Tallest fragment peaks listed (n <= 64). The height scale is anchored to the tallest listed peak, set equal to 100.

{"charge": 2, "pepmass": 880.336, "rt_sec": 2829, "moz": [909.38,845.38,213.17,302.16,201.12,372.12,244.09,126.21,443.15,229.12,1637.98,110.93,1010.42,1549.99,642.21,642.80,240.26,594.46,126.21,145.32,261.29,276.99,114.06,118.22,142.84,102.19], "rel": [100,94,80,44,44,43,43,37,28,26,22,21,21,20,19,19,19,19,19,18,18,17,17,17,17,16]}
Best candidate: DINEC(+45.99)ETPGIC(+45.99)M(+15.99)NGR 90%
Modifications: methylthio (MMTS) blocking on C5, methylthio (MMTS) blocking on C11 and oxidation on M12
Explained intensity: 36%
From protein: Fibrillin-1 (Fbn1, Q61554)
Residues: 615-629
Observed mass: 1758.657 Da
Stretches of unproven order: D1-I2, N3-E6, P8-I10, C11-R15
Fragment assignments: 909.38 y8, 845.38 y8-64, 201.12 a2, 229.12 b2, 1010.42 y9, 642.21 y5

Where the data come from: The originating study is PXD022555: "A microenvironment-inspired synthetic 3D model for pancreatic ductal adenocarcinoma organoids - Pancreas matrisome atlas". The specimen is from Mus musculus. Sample details: strain: C57BL/6; material: pancreas; health: normal; extract: extracellular matrix proteins. Proteolysis: trypsin. Spectra were acquired on Q Exactive HF-X.